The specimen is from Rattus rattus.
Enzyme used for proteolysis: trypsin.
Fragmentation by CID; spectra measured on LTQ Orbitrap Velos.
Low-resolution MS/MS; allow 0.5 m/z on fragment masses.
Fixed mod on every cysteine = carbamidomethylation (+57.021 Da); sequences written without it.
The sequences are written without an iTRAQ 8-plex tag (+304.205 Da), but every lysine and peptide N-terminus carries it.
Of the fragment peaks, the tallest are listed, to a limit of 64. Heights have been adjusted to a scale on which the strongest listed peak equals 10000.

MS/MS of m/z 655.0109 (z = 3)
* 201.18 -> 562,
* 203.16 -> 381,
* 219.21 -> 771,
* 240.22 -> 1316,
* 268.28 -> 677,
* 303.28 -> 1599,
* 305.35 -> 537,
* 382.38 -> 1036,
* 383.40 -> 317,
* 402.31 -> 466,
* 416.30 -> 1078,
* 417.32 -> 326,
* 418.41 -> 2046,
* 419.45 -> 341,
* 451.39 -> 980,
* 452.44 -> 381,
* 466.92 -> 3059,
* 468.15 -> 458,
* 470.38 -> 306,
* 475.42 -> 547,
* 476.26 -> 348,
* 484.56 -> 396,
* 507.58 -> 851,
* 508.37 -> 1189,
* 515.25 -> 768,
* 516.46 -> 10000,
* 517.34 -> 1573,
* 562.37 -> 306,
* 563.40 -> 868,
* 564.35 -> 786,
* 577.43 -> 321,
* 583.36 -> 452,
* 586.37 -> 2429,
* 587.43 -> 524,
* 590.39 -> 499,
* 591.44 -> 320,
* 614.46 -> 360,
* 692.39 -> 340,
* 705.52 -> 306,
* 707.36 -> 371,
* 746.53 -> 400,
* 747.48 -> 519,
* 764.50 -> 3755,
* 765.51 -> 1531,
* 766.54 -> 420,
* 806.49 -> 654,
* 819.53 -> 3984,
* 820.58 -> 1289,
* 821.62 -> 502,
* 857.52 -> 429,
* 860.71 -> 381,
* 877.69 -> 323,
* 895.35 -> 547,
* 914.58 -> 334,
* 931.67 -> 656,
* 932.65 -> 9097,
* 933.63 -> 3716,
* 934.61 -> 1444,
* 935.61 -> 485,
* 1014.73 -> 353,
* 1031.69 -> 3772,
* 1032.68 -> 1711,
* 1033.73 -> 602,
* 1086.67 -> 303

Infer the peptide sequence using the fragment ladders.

In neutral form, the 3+ precursor at m/z 655.0109 has a mass of 1962.011 Da.

y ions: C-terminus first, starting mass water plus a proton (19.018):
y2 303.28: +284.26 = a gap that may be F + H, or H + M(+15.99), or Q + R (this step gives no order)
y3 416.30: +113.02 = L/I
y4 563.40: +147.10 = maybe F, or M(+15.99)
y6 764.50: +201.10 = a gap that may be N + S (this step gives no order)
y7 877.69: +113.19 = L/I
y9 1031.69: +154.00 = a gap that may be G + P (this step gives no order)
Step from the last y ion to MH+: 931.33 = a gap that this step does not resolve

b ladder, read from the N-terminal end, beginning with a proton (1.007):
b1 418.41: +417.40 = L/I with the terminal +304.21
b2 475.42: +57.01 = G
b3 590.39: +114.97 = D
b4 705.52: +115.13 = D
b5 819.53: +114.01 = N
b6 932.65: +113.12 = L/I
b8 1086.67: +154.02 = a gap that may be G + P (this step gives no order)

Sequence with mass gaps: LGDDNL<154.02>L<201.10><147.10>L<284.26>. L is written for L/I.

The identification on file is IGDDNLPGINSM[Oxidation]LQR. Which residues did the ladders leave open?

Gap 154.02 -> PG (154.074)
Gap 201.10 -> NS (201.075)
Gap 147.10 -> M[Oxidation] (147.035)
Gap 284.26 -> QR (284.160)
Total: 1962.015 Da calculated, 1962.011 Da from the precursor.

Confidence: very high
Fragment ions:
mz,ion
303.28,y2
416.30,y3
417.32,y3 iso1
418.41,b1
419.45,b1 iso1
466.92,b6(2+)
475.42,b2
507.58,y9-H2O(2+)
516.46,y9(2+)
562.37,a3
563.40,y4
590.39,b3
705.52,b4
746.53,y6-H2O
747.48,y6-NH3
764.50,y6
765.51,y6 iso1
819.53,b5
820.58,b5 iso1
877.69,y7
914.58,b6-H2O
932.65,b6
933.63,b6 iso1
1031.69,y9
1032.68,y9 iso1
1086.67,b8